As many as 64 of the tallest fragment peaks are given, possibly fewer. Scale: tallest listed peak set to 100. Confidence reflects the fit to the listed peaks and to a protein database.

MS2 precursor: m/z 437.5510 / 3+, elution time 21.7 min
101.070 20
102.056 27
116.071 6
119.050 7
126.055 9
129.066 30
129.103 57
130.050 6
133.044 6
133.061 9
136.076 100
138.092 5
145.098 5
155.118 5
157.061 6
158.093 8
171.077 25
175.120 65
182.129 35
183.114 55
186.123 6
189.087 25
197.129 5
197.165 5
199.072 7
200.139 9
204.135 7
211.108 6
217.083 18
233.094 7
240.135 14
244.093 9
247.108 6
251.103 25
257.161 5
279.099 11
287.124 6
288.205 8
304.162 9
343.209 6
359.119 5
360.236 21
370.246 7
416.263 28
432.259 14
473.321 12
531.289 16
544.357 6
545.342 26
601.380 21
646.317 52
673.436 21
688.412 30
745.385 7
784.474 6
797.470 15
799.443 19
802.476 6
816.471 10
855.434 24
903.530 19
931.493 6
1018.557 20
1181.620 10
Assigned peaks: 175.120 y1; 360.236 y3; 473.321 y4; 544.357 y5; 601.380 y6; 688.412 y7; 816.471 y8; 931.493 y9; 217.083 b2; 158.093 y1-NH3; 343.209 y3-NH3; 799.443 y8-NH3; 199.072 b2-H2O; 189.087 a2; 370.246 AIGK internal; 101.070 imm(Q); 136.076 imm(Y)
Proposed peptide: TDYDQSGAIGKR (99%)
Calculated monoisotopic mass: 1309.6262 Da
Bond coverage: 9 of 11
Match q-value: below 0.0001
Another precursor seems to contribute: QVDDQLR/2 at m/z 437.23, with 288.205 y2; 416.263 y3; 531.289 y4; 646.317 y5; 745.385 y6

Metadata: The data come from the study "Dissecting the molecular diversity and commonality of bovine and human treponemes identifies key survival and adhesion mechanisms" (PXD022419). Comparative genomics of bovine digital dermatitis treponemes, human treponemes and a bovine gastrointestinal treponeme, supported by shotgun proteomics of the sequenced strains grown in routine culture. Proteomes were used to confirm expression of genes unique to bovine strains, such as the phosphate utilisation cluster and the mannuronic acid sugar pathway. Conditions of this sample: material: cell pellet. Protein digestion was performed with trypsin. Instrument | Q Exactive.